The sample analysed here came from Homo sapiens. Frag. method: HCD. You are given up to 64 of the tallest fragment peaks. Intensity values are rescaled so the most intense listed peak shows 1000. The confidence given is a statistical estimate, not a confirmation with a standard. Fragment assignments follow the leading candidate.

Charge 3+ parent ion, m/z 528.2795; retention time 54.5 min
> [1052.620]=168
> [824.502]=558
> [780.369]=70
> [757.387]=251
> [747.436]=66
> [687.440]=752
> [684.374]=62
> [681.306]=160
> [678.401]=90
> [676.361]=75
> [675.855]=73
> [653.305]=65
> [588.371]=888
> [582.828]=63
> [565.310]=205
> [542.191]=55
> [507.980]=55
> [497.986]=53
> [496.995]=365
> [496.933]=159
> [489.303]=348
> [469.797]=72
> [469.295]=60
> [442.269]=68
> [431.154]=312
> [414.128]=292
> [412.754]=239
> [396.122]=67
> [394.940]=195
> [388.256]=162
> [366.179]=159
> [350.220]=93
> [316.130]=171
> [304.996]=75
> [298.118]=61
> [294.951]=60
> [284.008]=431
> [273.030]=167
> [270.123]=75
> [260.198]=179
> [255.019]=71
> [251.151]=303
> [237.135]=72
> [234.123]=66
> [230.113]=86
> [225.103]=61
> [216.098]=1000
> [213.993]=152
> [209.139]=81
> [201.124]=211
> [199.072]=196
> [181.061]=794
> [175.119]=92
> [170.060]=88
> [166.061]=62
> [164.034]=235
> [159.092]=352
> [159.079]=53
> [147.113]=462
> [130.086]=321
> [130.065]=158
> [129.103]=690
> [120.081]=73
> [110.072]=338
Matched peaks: 216.098 -> b2; 588.371 -> y6; 687.440 -> y7; 129.103 -> y1-18; 824.502 -> y8; 147.113 -> y1; 159.092 -> Imm-W; 489.303 -> y5; 110.072 -> Imm-H; 130.086 -> y1-17; 431.154 -> int. WED; 251.151 -> int. IH; 412.754 -> y8^2; 201.124 -> int. VT; 199.072 -> b2-17; 260.198 -> y2; 316.130 -> int. WE; 1052.620 -> y10; 388.256 -> y4; 366.179 -> int. DIH; 350.220 -> int. IHV; 230.113 -> int. TGA; 209.139 -> int. HV-28; 676.361 -> y12-17^2 isotope; 675.855 -> y12-17^2; 237.135 -> int. HV; 684.374 -> y12^2; 298.118 -> int. WE-18; 469.295 -> y9^2
Putative IDs:
- SQWEDIHVVTGALK - 99%
PTMs: none; Chemical formula: C71H111N19O22; Monoisotopic mass: 1581.8151 Da; Precursor mass error: +1.0 ppm; Matched intensity: 63%; Protein match: Rho GTPase-activating protein 15 (ARHGAP15, Q53QZ3); Observed mass: 1581.817 Da; Order not shown by the fragments: S1-Q2, W3-E4, G11-A12